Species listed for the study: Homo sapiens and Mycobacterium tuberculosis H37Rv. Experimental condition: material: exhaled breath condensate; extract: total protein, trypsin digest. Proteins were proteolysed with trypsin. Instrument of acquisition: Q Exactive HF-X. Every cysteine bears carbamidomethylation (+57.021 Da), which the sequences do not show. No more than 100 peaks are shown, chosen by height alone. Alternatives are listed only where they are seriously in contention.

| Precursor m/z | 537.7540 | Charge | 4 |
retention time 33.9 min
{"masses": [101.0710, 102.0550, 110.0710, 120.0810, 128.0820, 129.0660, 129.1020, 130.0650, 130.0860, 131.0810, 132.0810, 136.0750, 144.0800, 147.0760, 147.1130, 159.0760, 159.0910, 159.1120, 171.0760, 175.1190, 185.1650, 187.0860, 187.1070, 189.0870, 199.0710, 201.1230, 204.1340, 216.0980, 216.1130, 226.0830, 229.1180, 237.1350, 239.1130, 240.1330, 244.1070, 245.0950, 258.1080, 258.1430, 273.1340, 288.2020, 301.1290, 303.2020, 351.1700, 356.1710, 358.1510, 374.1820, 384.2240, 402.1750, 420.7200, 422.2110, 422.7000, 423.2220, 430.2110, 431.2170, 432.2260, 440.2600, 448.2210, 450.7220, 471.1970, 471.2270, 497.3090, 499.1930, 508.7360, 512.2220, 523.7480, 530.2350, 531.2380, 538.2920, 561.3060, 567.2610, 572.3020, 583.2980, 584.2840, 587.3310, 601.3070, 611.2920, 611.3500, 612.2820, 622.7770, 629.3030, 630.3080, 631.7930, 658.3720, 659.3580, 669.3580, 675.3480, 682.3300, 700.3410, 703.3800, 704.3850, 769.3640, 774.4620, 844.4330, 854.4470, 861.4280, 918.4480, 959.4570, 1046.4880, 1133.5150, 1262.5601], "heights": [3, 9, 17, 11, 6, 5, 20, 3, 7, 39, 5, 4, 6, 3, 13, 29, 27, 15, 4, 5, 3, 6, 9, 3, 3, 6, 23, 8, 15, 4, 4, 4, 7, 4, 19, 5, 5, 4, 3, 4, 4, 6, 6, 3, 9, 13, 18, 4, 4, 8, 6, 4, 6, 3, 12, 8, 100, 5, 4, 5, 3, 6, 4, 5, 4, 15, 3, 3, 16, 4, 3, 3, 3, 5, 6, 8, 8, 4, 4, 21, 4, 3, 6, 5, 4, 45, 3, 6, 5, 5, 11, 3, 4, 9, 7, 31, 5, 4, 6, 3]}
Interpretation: HTFSGVASVESSS[Formyl]GEAFHVGK
Estimated probability: 85%
Chemical formula: C93H138N26O33
Calculated mass: 2146.9920 Da
Precursor mass error: -2.4 ppm
Matched intensity: 31%
Cleavages seen: 15 of 20
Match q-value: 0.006
Protein match: Alpha-2-HS-glycoprotein (AHSG, P12763)
Residues: 313-333
Protein's organism: Bos taurus
Neutral mass: 2146.987 Da
Ions assigned: 102.06 -> Imm-E | 110.07 -> Imm-H | 120.08 -> Imm-F | 129.10 -> y1-H2O | 130.09 -> y1-NH3 | 147.11 -> y1 | 187.11 -> y2-NH3 | 204.13 -> y2 | 239.11 -> b2 | 240.13 -> internal-VAS-H2O | 258.11 -> internal-GEA | 258.14 -> internal-VAS | 303.20 -> y3 | 356.17 -> internal-AFH | 440.26 -> y4 | 471.23 -> y9-H2O++ | 512.22 -> b5-H2O | 523.75 -> y10++ | 530.24 -> b5 | 531.24 -> b5 isotope | 567.26 -> y11++ | 587.33 -> y5 | 601.31 -> a6 | 611.29 -> b6-H2O | 622.78 -> y12-H2O++ | 629.30 -> b6 | 630.31 -> b6 isotope | 631.79 -> y12++ | 658.37 -> y6 | 682.33 -> b7-H2O | 700.34 -> b7 | 769.36 -> b8-H2O | 844.43 -> y8 | 959.46 -> y9 | 1046.49 -> y10 | 1133.52 -> y11 | 1262.56 -> y12